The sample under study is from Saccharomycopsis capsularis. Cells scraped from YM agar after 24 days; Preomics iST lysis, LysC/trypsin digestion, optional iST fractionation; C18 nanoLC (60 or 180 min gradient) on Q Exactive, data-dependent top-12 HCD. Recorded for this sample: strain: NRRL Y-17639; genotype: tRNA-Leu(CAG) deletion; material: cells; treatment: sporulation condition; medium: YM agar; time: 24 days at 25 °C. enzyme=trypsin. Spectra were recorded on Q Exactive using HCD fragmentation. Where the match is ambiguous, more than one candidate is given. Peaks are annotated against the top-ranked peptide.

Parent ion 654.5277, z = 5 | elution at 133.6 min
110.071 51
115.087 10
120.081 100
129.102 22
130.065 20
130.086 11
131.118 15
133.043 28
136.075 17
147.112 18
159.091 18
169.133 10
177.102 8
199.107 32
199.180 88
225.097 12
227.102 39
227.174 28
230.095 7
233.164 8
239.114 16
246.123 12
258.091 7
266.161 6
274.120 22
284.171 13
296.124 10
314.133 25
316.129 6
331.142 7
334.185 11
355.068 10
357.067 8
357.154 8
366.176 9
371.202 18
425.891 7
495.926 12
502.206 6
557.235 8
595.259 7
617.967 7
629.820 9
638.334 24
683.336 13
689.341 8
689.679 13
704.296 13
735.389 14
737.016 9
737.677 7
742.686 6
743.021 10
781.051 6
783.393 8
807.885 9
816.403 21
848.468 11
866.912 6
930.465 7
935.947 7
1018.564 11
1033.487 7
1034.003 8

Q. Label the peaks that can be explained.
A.
y1 +K	147.112
y2 +H	284.171
y3 +S	371.202
y6 +NHL	735.389
y7 +L	848.468
y9 +GL	1018.564
y11^2+ +PC(cam)	638.334
y11^3+	425.891
y15^2+	816.403
y16^2+ +T	866.912
y19^3+ +PVH	689.341
y20^3+ +C(cam)	742.686
b2 +LL	227.174
b7	783.393
b8 +F	930.465
y1-H2O	129.102
y1-NH3	130.086
y2-H2O	266.161
y3-H2O^2+	177.102
y11-NH3^2+	629.820
y15-NH3^2+	807.885
a2	199.180
internal TP	199.107
internal SH	225.097
internal PE	227.102
internal C(cam)P-CO	230.095
internal HT	239.114
internal SW-CO	246.123
internal C(cam)P	258.091
internal SW	274.120
internal PES-H2O	296.124
internal PES	314.133
internal C(cam)GL	331.142
internal PVH	334.185
internal PESWG	557.235
internal PESWGF	704.296
imm(H)	110.071
imm(F)	120.081
imm(C(cam))	133.043
imm(W)	159.091
y19^3+ 13C	689.679
y20^3+ 13C	743.021

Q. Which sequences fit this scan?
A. {"LLPESWGFLC(cam)PVHTPDGSPC(cam)GLLNHLSHK": "99%"}

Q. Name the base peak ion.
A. m/z 120.081 represents imm(F), namely the immonium ion of phenylalanine.

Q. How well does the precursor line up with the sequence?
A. The m/z should be 654.5264 in theory, so the error is +1.9 ppm.